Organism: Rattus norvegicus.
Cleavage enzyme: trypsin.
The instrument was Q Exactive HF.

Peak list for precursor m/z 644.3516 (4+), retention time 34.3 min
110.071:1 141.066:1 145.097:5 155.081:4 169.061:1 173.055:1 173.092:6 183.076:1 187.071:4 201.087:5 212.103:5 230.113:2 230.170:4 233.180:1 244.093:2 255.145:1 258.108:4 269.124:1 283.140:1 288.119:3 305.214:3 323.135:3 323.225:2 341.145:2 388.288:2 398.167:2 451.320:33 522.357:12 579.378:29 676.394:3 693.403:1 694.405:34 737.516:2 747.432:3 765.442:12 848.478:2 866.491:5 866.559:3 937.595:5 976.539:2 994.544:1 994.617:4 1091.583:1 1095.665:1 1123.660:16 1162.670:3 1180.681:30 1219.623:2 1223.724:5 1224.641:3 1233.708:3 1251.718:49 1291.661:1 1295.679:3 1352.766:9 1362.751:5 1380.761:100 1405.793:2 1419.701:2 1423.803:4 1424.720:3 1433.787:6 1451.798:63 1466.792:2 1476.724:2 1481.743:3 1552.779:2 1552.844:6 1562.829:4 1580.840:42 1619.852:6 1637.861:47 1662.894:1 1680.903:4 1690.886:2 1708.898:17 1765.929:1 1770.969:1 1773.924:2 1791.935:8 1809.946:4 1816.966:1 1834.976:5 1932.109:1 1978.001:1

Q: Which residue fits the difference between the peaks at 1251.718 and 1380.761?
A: A difference of 129.043 is observed; it matches glutamate (E), residue mass 129.043.

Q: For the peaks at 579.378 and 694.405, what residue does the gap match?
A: Measured gap 115.027 versus residue mass 115.027: a match to aspartate (D).

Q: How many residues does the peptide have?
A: Length: 18 residues.

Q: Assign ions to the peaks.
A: 451.320 -> y1 +K[+304.2071] | 522.357 -> y2 +A | 579.378 -> y3 +G | 694.405 -> y4 +D | 765.442 -> y5 +A | 866.491 -> y6 +T | 994.544 -> y8 +GA | 737.516 -> b1 +[+304.2071]-K[+304.2071] | 866.559 -> b2 +E | 937.595 -> b3 +A | 994.617 -> b4 +G | 1123.660 -> b5 +E | 1180.681 -> b6 +G | 1251.718 -> b7 +A | 1380.761 -> b8 +E | 1451.798 -> b9 +A | 1580.840 -> b10 +E | 1637.861 -> b11 +G | 1708.898 -> b12 +A | 1809.946 -> b13 +T | 676.394 -> y4-H2O | 747.432 -> y5-H2O | 848.478 -> y6-H2O | 976.539 -> y8-H2O | 1162.670 -> b6-H2O | 1233.708 -> b7-H2O | 1362.751 -> b8-H2O | 1433.787 -> b9-H2O | 1562.829 -> b10-H2O | 1619.852 -> b11-H2O | 1690.886 -> b12-H2O | 1791.935 -> b13-H2O | 1978.001 -> b15-H2O | 1095.665 -> a5 | 1223.724 -> a7 | 1352.766 -> a8 | 1423.803 -> a9 | 1552.844 -> a10 | 1680.903 -> a12 | 145.097 -> int. AT-CO | 155.081 -> int. AT-H2O | 169.061 -> int. GE-H2O | 173.055 -> int. DG | 173.092 -> int. AT | 183.076 -> int. EA-H2O | 187.071 -> int. GE | 201.087 -> int. EA | 212.103 -> int. GAT-H2O | 230.113 -> int. GAT | 244.093 -> int. GEG | 258.108 -> int. EAG | 288.119 -> int. TAD | 305.214 -> intact tag

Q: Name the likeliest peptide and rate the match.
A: [+304.2071]-K[+304.2071]EAGEGAEAEGATADGAK[+304.2071] - high

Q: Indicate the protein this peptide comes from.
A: Myristoylated alanine-rich C-kinase substrate (Marcks, P30009), residues 169 to 186.

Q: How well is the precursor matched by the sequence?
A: m/z (calc) = 644.3511; error = +0.7 ppm.